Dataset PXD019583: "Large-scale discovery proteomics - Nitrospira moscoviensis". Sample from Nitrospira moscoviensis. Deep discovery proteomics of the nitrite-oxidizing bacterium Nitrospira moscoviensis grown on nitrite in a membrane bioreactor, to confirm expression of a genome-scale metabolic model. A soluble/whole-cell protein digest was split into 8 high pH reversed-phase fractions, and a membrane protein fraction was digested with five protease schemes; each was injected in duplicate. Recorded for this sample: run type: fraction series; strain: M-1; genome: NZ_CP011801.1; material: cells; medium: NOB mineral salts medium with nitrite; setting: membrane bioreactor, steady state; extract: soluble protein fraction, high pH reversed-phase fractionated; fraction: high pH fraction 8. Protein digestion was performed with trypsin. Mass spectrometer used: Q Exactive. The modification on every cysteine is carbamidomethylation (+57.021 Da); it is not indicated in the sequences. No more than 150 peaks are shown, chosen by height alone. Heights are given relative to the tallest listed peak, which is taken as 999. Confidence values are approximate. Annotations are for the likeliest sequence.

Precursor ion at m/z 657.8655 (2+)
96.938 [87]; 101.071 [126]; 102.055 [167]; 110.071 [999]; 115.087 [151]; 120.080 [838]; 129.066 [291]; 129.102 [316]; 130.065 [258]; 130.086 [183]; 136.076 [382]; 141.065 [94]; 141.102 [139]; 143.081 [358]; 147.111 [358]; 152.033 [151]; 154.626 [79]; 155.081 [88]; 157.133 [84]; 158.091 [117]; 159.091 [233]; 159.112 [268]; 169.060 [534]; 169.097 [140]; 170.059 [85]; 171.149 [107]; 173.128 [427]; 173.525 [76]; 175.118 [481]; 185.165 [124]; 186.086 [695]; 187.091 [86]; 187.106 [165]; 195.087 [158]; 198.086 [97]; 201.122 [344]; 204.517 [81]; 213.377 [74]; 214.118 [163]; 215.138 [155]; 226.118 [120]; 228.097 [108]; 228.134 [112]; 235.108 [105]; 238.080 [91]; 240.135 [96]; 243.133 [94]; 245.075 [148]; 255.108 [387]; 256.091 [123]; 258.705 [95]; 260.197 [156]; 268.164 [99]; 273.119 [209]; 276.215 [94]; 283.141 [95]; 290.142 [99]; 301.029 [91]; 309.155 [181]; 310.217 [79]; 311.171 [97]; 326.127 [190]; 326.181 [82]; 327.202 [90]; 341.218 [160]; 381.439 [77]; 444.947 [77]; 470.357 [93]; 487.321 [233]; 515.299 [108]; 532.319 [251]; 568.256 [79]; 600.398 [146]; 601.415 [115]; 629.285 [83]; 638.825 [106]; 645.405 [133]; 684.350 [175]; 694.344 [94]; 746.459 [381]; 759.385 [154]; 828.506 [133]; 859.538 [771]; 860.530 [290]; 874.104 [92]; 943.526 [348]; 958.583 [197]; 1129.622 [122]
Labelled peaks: 147.11 y1 +K; 260.20 y2 +L; 487.32 y4 +NL; 600.40 y5 +L; 828.51 y7 +EV; 943.53 y8 +D; 1129.62 y10 +SV; 186.09 b2 +GQ; 273.12 b3 +S; 129.10 y1-H2O; 130.09 y1-NH3; 169.06 b2-NH3; 255.11 b3-H2O; 256.09 b3-NH3; 158.09 a2; 101.07 Imm-Q; 102.06 Imm-E; 187.09 b2 isotope
Likeliest peptide: GQSVDEVLNLLK (almost certain)
PTMs: none; Molecular formula: C57H99N15O20; Calculated monoisotopic mass: 1313.7191 Da; Intensity explained: 26%; Bonds covered: 8 of 11; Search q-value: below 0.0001; Organism: Nitrospira moscoviensis; Order not shown by the fragments: G1-Q2, E6-V7, N9-L10
Likely also present: AAAGSVLTLPIFR [z=2] - 143.08 b2; 175.12 y1; 214.12 b3; 532.32 y4; 645.41 y5; 859.54 y7